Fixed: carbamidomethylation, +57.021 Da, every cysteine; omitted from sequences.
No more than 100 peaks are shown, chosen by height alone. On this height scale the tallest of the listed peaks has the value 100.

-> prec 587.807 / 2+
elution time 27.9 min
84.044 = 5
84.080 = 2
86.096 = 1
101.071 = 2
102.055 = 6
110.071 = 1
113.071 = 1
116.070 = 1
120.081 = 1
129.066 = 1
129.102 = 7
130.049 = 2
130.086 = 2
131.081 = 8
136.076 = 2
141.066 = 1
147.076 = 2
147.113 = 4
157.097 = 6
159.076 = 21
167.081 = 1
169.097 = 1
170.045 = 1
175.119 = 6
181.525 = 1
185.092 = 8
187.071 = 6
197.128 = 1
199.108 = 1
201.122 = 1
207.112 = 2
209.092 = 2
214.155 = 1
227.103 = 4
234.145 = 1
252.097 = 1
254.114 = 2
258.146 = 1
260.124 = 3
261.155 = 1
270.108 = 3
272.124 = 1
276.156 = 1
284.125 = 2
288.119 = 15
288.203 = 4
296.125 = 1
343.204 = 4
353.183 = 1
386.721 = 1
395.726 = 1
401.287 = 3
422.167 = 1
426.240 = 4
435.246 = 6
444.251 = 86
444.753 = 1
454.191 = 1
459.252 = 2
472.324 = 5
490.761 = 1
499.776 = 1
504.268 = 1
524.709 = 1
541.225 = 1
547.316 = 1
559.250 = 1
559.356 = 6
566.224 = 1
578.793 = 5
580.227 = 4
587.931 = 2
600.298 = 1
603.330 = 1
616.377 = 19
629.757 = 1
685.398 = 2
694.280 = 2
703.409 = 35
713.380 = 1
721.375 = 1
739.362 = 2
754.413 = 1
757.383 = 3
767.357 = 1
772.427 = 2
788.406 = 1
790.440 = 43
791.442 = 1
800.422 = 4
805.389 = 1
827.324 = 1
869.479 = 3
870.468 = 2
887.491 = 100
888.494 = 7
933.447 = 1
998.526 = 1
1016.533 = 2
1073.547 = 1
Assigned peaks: 175.119: y1 +R, 288.203: y2 +I, 401.287: y3 +L, 472.324: y4 +A, 559.356: y5 +S, 616.377: y6 +G, 703.409: y7 +S, 790.440: y8 +S, 395.726: y8(2+), 887.491: y9 +P, 444.251: y9(2+), 1016.533: y10 +Q(deam), 159.076: b2 +TG, 288.119: b3 +Q(deam), 685.398: y7-H2O, 343.204: y7-H2O(2+), 772.427: y8-H2O, 386.721: y8-H2O(2+), 869.479: y9-H2O, 870.468: y9-NH3, 435.246: y9-H2O(2+), 998.526: y10-H2O, 141.066: b2-H2O, 270.108: b3-H2O, 454.191: b5-H2O, 541.225: b6-H2O, 131.081: a2, 260.124: a3, 157.097: internal PS-CO, 167.081: internal PS-H2O, 185.092: internal PS, 187.071: internal GQ(deam), 199.108: internal Q(deam)P-CO, 227.103: internal Q(deam)P, 254.114: internal PSS-H2O, 272.124: internal PSS, 284.125: internal GQ(deam)P, 86.096: L/I immonium, 444.753: y9(2+) iso1, 791.442: y8 iso1, 888.494: y9 iso1
Proposed peptide: TGQ(deam)PSSGSALIR (very strong)
Modified residues: deamidation on Q3
Molecular formula: C48H83N15O19
Monoisotopic mass: 1173.5990 Da
Cleavages seen: 10 of 11
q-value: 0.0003
Source protein: Outer envelope pore protein 21, chloroplastic (OEP21, Q9SM57)
Protein's organism: Pisum sativum

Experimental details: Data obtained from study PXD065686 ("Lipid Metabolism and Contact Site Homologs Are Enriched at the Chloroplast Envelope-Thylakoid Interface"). Sample origin: Lathyrus oleraceus. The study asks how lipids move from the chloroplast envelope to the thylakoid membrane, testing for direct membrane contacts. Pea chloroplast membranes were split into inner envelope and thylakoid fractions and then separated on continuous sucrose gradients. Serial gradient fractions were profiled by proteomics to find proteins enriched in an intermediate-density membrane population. Conditions of this sample: material: chloroplast membrane fraction; extract: sucrose gradient membrane fraction, in-gel tryptic digest. The digesting enzyme was trypsin. Mass spectrometer used: Orbitrap Eclipse.